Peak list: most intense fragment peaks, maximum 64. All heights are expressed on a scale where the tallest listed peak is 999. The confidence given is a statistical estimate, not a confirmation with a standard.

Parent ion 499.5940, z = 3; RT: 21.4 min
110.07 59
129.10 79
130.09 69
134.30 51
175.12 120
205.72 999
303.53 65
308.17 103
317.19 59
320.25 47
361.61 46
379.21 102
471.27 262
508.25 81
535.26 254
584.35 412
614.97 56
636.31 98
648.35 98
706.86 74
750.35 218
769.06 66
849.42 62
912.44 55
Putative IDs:
  AVHAEQNVIAM[Oxidation]AAR [99%]
Modified residues: oxidation on M11
Molecular formula: C62H105N21O20S
Backbone bonds with an ion: 9 of 13
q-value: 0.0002
Organism: Pyrococcus furiosus
Residues the ladder does not order: A1-H3, A10-M11
Marked peaks: 175.12 -> y1 | 317.19 -> y3 | 535.26 -> y5 | 648.35 -> y6 | 308.17 -> b3 | 379.21 -> b4 | 508.25 -> b5 | 636.31 -> b6 | 750.35 -> b7 | 849.42 -> b8 | 471.27 -> y5-CH4SO | 584.35 -> y6-CH4SO | 110.07 -> imm(H)

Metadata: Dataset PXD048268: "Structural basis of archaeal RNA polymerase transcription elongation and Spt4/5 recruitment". The sample under study is from Pyrococcus furiosus. Conditions of this sample: strain: HisOnly; material: His-tag affinity eluate from cell lysate; genotype: plasmid expressing 6xHis-tag only; treatment: pulldown bait: His-tag only (control); time: 12 hours growth; medium: half-strength SME with yeast extract, peptone, pyruvate; setting: 95 °C, anaerobic. The digesting enzyme was trypsin. MS/MS acquired on Q Exactive HF.